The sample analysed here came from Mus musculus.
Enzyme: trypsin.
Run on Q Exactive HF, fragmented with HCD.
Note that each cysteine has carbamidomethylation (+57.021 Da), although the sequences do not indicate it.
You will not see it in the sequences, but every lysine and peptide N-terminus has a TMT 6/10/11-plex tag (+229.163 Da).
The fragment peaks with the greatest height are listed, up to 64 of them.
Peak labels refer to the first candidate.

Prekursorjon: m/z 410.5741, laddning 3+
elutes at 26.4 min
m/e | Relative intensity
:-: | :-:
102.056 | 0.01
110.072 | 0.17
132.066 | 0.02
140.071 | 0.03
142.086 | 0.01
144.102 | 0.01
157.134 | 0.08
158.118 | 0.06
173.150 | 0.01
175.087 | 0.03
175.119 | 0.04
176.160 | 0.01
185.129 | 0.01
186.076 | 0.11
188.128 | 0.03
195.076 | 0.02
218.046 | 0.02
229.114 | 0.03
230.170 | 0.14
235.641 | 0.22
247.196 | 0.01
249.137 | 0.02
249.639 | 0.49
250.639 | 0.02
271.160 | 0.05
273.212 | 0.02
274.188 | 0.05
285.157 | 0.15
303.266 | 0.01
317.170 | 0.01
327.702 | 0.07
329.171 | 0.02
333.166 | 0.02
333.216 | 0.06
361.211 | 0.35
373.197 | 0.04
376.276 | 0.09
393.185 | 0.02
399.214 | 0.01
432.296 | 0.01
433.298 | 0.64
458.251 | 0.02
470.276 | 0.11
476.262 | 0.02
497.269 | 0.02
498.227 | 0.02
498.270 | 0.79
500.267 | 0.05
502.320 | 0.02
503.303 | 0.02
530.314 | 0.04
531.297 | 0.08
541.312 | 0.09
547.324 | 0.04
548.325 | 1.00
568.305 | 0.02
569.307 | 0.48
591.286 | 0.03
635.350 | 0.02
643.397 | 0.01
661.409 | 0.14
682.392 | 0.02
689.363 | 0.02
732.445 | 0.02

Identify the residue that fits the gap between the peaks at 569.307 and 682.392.
Gap: 113.085 | Match: leucine or isoleucine (L/I) | Residue mass: 113.084

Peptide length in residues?
The peptide is 7 residues long.

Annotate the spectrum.
y1 at 376.276 | y2 at 433.298 | y3 at 548.325 | y4 at 661.409 | y5 at 732.445 | b1 at 361.211 | b2 at 498.270 | b2^2 at 249.639 | b3 at 569.307 | b3^2 at 285.157 | b4 at 682.392 | b5^2 at 399.214 | y3-H2O at 530.314 | y3-NH3 at 531.297 | y4-H2O at 643.397 | a1 at 333.216 | a2 at 470.276 | a3 at 541.312 | internal-AI-CO at 157.134 | internal-AI at 185.129 | imm. H at 110.072 | tag ion at 230.170

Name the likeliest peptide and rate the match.
  MHAIN(deam)GK (99%)

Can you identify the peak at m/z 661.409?
Ion y4 is the peak at m/z 661.409: the last 4 residues (INGK), charge 1+.

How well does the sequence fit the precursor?
m/z (calc) = 410.5741; error = +0.1 ppm.